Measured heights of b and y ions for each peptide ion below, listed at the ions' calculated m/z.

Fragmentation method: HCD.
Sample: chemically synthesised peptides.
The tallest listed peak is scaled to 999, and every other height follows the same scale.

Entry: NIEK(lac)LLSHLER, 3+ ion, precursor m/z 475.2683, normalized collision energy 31
175.119 371 y1
228.134 317 b2
277.656 131 y4++
304.162 228 y2
321.172 194 y5++
357.177 45 b3
377.714 268 y6++
417.246 418 y3
434.256 242 y7++
435.750 2 b7++
504.280 3 b8++
534.314 505 y8++
554.305 347 y4
598.835 556 y9++
641.337 999 y5
655.377 89 y10++
670.377 20 b5
754.421 826 y6
867.505 672 y7
1067.621 31 y8
1196.663 9 y9

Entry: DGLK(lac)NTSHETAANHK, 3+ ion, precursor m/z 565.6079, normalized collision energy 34
147.113 317 y1
173.056 185 b2
284.172 220 y2
286.140 104 b3
454.223 180 y8++
469.252 131 y4
497.739 206 y9++
548.263 225 y10++
605.284 602 y11++
641.337 162 y6
705.342 999 y12++
761.884 142 y13++
770.379 310 y7
907.438 206 y8
994.470 171 y9

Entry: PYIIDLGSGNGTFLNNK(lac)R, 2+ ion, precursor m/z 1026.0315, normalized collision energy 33
175.119 212 y1
261.123 999 b2
374.207 495 b3
375.235 78 y2
487.292 63 b4
489.278 85 y3
602.318 248 b5
603.321 170 y4
1021.543 156 y8
1192.607 147 y10
1279.639 284 y11
1336.660 546 y12
1449.745 374 y13
1564.771 435 y14
1677.855 201 y15

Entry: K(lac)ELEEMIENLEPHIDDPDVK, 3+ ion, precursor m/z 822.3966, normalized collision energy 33
147.113 635 y1
246.181 824 y2
330.166 999 b2
443.250 522 b3
458.261 980 y4
518.259 252 y9++
573.288 168 y5
801.399 127 y7
945.460 126 b7
1035.510 945 y9

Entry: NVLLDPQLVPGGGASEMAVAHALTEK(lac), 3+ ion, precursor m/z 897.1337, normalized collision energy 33
110.071 129 y1++
214.119 789 b2
327.203 731 b3
348.177 54 y2
440.287 56 b4
449.224 84 y3
555.314 57 b5
562.308 57 y4
770.404 93 y6
800.885 84 y16++
841.441 193 y7
849.412 999 y17++
898.946 126 y18++
940.510 106 y8
1011.547 111 y9
1064.546 72 b22++
1068.044 192 y21++
1142.587 113 y10
1271.630 73 y11
1600.764 94 y16
1697.816 934 y17

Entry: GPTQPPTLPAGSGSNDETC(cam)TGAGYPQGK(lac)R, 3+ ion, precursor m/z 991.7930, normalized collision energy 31
155.081 90 b2
175.119 246 y1
256.129 16 b3
329.188 138 y5++
375.235 100 y2
384.188 212 b4
410.719 47 y6++
432.257 119 y3
481.241 31 b5
503.259 25 y9++
560.315 56 y4
657.368 999 y5
792.425 391 b8
820.431 90 y6
877.453 438 y7
948.490 292 y8
960.515 102 b10
1005.511 199 y9
1106.559 119 y10
1362.665 35 b15
1968.860 5 b20

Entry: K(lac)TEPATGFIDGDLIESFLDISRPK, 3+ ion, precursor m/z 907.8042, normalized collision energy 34
244.166 200 y2
302.171 585 b2
400.267 88 y3
431.214 578 b3
452.724 33 b8++
487.299 302 y4
509.266 37 b9++
528.266 29 b4
531.801 47 y9++
599.304 71 b5
600.383 551 y5
700.351 58 b6
715.410 487 y6
757.373 135 b7
795.430 118 y14++
828.494 390 y7
852.944 66 y15++
904.441 164 b8
909.486 91 y16++
975.562 267 y8
983.020 35 y17++
1011.531 103 y18++
1017.525 55 b9
1062.055 132 y19++
1062.594 717 y9
1097.573 86 y20++
1146.099 492 y21++
1191.637 999 y10
1210.621 42 y22++
1304.600 69 b12
1304.721 371 y11
1417.805 241 y12
1532.832 88 y13
1589.853 343 y14
1704.880 403 y15
1817.964 82 y16
1965.033 39 y17

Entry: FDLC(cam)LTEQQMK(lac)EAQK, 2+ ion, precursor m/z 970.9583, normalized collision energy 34
147.113 696 y1
263.103 927 b2
275.171 219 y2
346.208 792 y3
376.187 546 b3
475.251 787 y4
675.367 782 y5
806.408 753 y6
934.466 374 y7
1062.525 424 y8
1191.567 571 y9
1292.615 999 y10
1405.699 442 y11

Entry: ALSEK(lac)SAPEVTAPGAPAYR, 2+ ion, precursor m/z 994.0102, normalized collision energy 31
175.119 186 y1
185.128 28 b2
272.160 90 b3
338.182 11 y2
409.219 13 y3
506.272 213 y4
577.309 42 y5
601.319 50 b5
677.348 61 b13++
688.351 35 b6
731.383 476 y7
741.378 30 b15++
759.388 15 b7
802.421 153 y8
856.441 13 b8
903.468 123 y9
985.484 6 b9
1002.537 111 y10
1084.552 13 b10
1131.579 33 y11
1228.632 999 y12
1299.669 141 y13
1386.701 241 y14
1481.748 24 b15

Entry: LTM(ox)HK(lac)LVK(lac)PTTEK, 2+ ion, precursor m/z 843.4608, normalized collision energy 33
147.113 166 y1
276.155 99 y2
377.203 180 y3
478.251 114 y4
575.304 999 y5
662.877 315 y10++
699.349 308 b5
736.395 203 y11++
775.420 448 y6
786.919 94 y12++
812.433 214 b6
874.488 272 y7
911.502 317 b7
987.572 470 y8
1111.618 397 b8
1187.688 191 y9
1324.747 132 y10

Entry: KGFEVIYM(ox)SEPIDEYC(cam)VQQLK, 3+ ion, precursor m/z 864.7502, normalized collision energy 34
147.113 999 y1
388.255 316 y3
516.314 456 y4